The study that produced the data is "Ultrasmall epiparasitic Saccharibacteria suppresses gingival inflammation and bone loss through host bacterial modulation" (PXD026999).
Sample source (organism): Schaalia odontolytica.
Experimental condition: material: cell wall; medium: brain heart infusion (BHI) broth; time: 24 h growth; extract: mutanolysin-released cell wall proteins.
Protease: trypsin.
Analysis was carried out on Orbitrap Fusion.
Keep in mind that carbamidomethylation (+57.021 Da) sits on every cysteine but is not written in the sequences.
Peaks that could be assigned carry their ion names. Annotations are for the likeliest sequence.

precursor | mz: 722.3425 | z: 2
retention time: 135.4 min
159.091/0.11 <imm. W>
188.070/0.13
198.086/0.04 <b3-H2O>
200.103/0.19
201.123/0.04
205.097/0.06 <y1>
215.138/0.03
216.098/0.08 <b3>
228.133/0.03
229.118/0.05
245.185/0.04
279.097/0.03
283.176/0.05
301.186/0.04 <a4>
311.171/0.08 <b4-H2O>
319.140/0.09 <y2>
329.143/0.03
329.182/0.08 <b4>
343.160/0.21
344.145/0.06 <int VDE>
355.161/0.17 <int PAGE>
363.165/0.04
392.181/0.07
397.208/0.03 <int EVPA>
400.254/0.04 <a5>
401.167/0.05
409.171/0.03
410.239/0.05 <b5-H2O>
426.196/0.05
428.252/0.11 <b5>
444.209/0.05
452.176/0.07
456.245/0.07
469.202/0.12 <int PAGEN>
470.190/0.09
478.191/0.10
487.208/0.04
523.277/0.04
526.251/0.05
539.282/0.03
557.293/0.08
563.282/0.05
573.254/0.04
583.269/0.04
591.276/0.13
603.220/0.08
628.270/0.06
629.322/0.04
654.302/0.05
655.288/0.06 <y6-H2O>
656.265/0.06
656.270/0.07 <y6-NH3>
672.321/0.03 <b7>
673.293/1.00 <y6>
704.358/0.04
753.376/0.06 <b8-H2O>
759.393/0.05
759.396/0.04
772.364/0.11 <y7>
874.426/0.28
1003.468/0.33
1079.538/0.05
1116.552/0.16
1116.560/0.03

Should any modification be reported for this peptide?
No, none.

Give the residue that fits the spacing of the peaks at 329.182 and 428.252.
Spacing 99.070 -> valine (V), residue mass 99.068.

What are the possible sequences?
GASIVDEVPAGENW
Confidence in the match: confident